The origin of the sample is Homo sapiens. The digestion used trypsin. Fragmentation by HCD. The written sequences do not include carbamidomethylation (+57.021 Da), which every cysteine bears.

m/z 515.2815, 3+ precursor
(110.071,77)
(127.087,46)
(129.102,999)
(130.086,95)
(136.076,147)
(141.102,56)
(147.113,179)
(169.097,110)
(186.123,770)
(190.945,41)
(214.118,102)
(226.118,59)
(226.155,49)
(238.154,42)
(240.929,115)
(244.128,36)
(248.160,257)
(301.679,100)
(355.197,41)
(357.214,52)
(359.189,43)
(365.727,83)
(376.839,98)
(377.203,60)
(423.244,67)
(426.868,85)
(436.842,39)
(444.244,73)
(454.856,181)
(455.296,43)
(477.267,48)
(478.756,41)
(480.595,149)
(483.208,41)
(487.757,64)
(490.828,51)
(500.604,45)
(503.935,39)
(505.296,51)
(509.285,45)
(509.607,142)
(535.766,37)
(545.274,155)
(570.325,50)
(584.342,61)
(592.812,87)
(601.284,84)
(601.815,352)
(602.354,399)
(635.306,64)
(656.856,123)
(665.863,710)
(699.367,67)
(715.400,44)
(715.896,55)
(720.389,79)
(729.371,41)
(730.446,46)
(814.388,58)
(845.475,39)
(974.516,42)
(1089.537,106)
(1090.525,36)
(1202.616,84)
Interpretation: NVKLN[+0.9840]EDKPKETK
Confidence: near certain, 99%
Precursor error: -1.7 ppm
Cleavages seen: 12 of 12
Organism: Homo sapiens
Measured neutral mass: 1542.823 Da
Order not fixed by the main ion series: none
Peak assignments: y1 +K at 147.113, y2 +T at 248.160, y3 +E at 377.203, y4 +K at 505.296, y5 +P at 602.354, y5++ at 301.679, y6 +K at 730.446, y6++ at 365.727, y7 +D at 845.475, y7++ at 423.244, y8 +E at 974.516, y8++ at 487.757, y9 +N[+0.9840] at 1089.537, y9++ at 545.274, y10 +L at 1202.616, y10++ at 601.815, y11++ +K at 665.863, y11+++ at 444.244, y12++ +V at 715.400, y12+++ at 477.267, b2 +NV at 214.118, b4 +KL at 455.296, b5 +N[+0.9840] at 570.325, b6 +E at 699.367, b7 +D at 814.388, y1-H2O at 129.102, y1-NH3 at 130.086, y3-H2O at 359.189, y5-H2O at 584.342, y6-NH3++ at 357.214, y8-H2O++ at 478.756, y10-H2O++ at 592.812, y11-H2O++ at 656.856, a2 at 186.123, p-H2O+++ at 509.285, p-NH3+++ at 509.607, KP internal at 226.155, DK internal at 244.128, PKE internal at 355.197, y12++ M+1 at 715.896